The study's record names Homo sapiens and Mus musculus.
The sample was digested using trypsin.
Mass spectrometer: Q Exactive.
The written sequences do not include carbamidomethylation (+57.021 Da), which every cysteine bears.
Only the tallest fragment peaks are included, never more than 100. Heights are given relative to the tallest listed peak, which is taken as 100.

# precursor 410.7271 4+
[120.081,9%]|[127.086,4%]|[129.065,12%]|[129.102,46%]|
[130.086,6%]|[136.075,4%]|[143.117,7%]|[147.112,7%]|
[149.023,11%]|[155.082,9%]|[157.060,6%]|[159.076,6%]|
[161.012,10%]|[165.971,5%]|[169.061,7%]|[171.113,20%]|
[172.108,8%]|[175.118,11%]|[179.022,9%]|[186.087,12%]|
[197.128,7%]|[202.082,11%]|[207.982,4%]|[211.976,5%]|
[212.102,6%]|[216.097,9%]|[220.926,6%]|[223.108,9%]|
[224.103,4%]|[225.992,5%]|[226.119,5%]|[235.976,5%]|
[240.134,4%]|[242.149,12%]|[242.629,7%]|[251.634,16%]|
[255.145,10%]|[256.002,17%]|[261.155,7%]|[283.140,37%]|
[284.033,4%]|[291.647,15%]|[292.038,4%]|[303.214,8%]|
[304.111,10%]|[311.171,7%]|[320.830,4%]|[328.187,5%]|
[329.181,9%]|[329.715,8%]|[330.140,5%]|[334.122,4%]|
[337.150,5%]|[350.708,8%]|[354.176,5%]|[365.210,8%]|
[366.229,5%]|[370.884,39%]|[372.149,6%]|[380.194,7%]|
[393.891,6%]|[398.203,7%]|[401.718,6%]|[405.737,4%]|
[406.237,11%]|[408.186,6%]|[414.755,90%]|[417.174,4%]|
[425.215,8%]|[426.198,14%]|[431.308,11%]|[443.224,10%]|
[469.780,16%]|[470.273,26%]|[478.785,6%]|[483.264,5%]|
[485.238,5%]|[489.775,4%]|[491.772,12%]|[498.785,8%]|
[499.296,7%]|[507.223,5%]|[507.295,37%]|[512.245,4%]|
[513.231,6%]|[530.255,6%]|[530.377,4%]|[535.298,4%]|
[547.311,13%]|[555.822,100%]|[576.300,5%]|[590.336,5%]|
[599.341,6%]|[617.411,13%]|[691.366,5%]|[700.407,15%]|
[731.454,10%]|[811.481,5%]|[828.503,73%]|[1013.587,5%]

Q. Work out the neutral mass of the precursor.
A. The value is 1638.879 Da, the product of (m/z − 1.00728) and 4.

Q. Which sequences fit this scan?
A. LGASNSPGQPNSVKRK
Certainty: 99%

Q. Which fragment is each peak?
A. 127.09: int. PG-CO; 129.07: int. GA; 129.10: y1-H2O; 130.09: y1-NH3; 143.12: a2; 147.11: y1; 155.08: int. PG; 159.08: int. AS; 171.11: b2; 186.09: int. GQ; 202.08: int. SN; 212.10: int. PN; 216.10: int. GAS; 226.12: int. QP; 242.15: b3; 283.14: int. PGQ; 303.21: y2; 311.17: b4-H2O; 329.18: b4; 330.14: int. GASN; 366.23: y6(2+); 370.88: y10(3+); 380.19: int. PGQP; 398.20: int. PNSV; 414.76: y7(2+); 425.22: b5-H2O; 426.20: b5-NH3; 431.31: y3; 443.22: b5; 469.78: y8-H2O(2+); 470.27: y8-NH3(2+); 478.79: y8(2+); 498.79: y9-NH3(2+); 507.30: y9(2+); 512.25: b6-H2O; 513.23: b6-NH3; 530.26: b6; 530.38: y4; 547.31: y10-NH3(2+); 555.82: y10(2+); 590.34: y11-H2O(2+); 599.34: y11(2+); 617.41: y5; 691.37: y13-NH3(2+); 731.45: y6; 811.48: y7-NH3; 828.50: y7; 1013.59: y9

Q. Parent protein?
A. RNA-binding protein 25 (RBM25, P49756, Homo sapiens), residues 672 to 687 (not unique: other genes encoding it, 1).

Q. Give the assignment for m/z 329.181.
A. m/z 329.181 represents b4, namely the first 4 residues (LGAS), charge 1+.